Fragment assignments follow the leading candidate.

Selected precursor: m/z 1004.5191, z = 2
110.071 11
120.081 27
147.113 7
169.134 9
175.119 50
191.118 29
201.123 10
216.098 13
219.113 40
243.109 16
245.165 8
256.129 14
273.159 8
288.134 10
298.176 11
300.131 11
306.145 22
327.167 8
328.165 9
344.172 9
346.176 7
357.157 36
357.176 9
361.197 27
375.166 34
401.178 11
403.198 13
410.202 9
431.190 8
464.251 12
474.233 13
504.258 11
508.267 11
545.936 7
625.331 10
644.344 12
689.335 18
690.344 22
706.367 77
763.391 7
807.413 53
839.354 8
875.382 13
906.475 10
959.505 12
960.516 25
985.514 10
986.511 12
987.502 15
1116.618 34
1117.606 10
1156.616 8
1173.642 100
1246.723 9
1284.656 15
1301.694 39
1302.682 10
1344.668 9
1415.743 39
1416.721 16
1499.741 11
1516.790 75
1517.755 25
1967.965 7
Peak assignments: 1173.642 (y10), 706.367 (y5), 1516.790 (y13), 807.413 (y6), 175.119 (y1), 219.113 (b2), 1301.694 (y11), 1415.743 (y12), 1116.618 (y9), 375.166 (b4-H2O), 191.118 (a2), 361.197 (y2), 120.081 (imm. F), 306.145 (b3), 243.109 (int. NQ), 1284.656 (b13-H2O), 875.382 (b9-NH3), 216.098 (int. TN), 474.233 (b5-H2O), 986.511 (y8-NH3), 298.176 (int. PVT), 508.267 (y3), 300.131 (int. NQG), 401.178 (int. TNQG), 1302.682 (b13), 288.134 (b3-H2O), 906.475 (y7), 201.123 (int. VT), 328.165 (int. PTF-H2O), 344.172 (y2-NH3), 1156.616 (y10-NH3), 346.176 (int. PTF)
Sequences that fit:
1. AFSSVTNQGLPVTPTFWR (prob. 99%)
PTMs: none
Formula: C93H138N24O26
Calculated monoisotopic mass: 2007.0214 Da
Error: +1.1 ppm
Share of listed intensity explained: 68%
From protein: Myb-binding protein 1A (MYBBP1A, Q9BQG0)
Position in protein: 376-393
Measured neutral mass: 2007.024 Da
Order taken from the database: A1-F2, S4-V5, L10-P11, P14-T15

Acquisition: Species: Homo sapiens. Conditions of this sample: clinical group: histologically normal; time: adult; material: B cells; extract: basic reversed-phase peptide fractionation; method: basic reversed-phase fractionation, LTQ Orbitrap Elite; fraction: 06. Tandem mass spectra were obtained by HCD.